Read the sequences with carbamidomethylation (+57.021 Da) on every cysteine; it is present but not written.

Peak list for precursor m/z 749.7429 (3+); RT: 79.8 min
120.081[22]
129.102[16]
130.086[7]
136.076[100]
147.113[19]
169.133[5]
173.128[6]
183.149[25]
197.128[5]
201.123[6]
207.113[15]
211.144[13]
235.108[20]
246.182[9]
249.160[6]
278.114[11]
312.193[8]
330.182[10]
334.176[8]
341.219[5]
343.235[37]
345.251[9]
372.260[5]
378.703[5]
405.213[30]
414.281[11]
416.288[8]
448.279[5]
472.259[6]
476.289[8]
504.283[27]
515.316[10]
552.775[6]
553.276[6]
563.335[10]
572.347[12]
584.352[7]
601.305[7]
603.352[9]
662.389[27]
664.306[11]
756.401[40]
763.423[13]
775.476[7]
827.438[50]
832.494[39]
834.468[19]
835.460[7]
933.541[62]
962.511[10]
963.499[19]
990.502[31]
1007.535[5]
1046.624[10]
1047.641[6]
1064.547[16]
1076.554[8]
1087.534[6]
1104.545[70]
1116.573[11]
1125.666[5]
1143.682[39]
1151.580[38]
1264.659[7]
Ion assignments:
ion	m/z
y1	147.113
y2	246.182
y3	343.235
y5	515.316
y6	662.389
y7	775.476
y8	832.494
y9	933.541
y10	1046.624
y11	1143.682
y11 2+	572.347
b5	584.352
b7	756.401
b7 2+	378.703
b8	827.438
b9	990.502
b10	1104.545
b10 2+	552.775
b11 2+	601.305
y1-H2O	129.102
y1-NH3	130.086
y5-H2O 2+	249.160
y11-H2O	1125.666
y11-H2O 2+	563.335
b2-NH3 2+	120.081
b8-H2O 2+	405.213
a9	962.511
a10	1076.554
internal-PV-CO	169.133
internal-PL-CO	183.149
internal-PV	197.128
internal-AY-CO	207.113
internal-PL	211.144
internal-AY	235.108
internal-YN	278.114
internal-PLT	312.193
Y immonium	136.076
b10 2+ isotope	553.276
Peptide call: VRTNIGN[Deamidated]AYNPLTGIFTAPVK
How sure: 90%
Lower-ranked matches: VRTN[Deamidated]IGNAYNPLTGIFTAPVK (prob. 10%)
PTMs: deamidation on N7 | Elemental formula: C102H163N27O30 | Theoretical neutral mass: 2246.2059 Da | Intensity explained: 74% | Cleavages seen: 14 of 20 | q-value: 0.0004 | Order taken from the database: V1-I5, G6-N7, T17-A18

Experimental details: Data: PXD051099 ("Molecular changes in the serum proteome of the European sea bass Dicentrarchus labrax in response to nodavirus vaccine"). Derived from Dicentrarchus labrax. Experimental condition: material: blood serum. The enzyme used for digestion was trypsin. Mass spectrometer: Orbitrap Exploris 480.